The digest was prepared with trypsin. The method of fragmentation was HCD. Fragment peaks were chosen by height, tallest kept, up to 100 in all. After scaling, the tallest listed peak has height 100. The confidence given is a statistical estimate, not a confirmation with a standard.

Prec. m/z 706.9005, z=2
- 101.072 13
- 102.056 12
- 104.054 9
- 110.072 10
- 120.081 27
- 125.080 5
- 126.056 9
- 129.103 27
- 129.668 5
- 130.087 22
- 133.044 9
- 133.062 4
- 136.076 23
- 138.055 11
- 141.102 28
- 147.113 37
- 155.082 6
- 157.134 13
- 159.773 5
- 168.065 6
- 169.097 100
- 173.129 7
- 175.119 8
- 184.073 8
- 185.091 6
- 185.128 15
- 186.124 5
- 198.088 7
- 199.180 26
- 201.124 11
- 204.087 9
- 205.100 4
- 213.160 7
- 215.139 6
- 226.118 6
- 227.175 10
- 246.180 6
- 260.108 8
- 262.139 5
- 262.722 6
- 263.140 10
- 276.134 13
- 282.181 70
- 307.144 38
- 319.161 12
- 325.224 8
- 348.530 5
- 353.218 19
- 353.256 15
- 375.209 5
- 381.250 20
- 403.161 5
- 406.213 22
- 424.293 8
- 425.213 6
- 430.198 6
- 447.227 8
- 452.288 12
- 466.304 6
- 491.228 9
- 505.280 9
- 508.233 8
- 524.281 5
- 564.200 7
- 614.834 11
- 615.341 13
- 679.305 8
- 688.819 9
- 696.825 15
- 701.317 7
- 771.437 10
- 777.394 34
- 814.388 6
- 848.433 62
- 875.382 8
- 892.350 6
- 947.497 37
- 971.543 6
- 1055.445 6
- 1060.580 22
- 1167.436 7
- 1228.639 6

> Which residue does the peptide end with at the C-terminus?
K (lysine).

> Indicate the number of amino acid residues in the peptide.
The peptide has 14 residues.

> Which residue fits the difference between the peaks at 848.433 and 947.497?
Spacing 99.064 -> valine (V), residue mass 99.068.

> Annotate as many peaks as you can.
- y1-H2O, 129.103
- y1-NH3, 130.087
- imm(C(cam)), 133.044
- y1, 147.113
- a2, 157.134
- b2, 185.128
- b3, 282.181
- y2, 307.144
- a4, 325.224
- b4, 353.218
- int(PALV), 381.250
- y3, 406.213
- int(PALVA), 452.288
- b5, 466.304
- y4, 505.280
- y12²⁺, 614.834
- y12²⁺ M+1, 615.341
- y7, 777.394
- y8, 848.433
- y9, 947.497
- y10, 1060.580

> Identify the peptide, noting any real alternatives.
LAPALVAGNTVVC[+57.0215]K
Posterior probability: 99%

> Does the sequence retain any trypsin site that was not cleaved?
None present.

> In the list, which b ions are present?
b2, b3, b4 and b5.

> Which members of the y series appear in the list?
y1, y2, y3, y4, y7, y8, y9, y10 and y12.

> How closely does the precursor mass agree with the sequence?
Compared with the calculated m/z (706.9001), the error amounts to +0.5 ppm.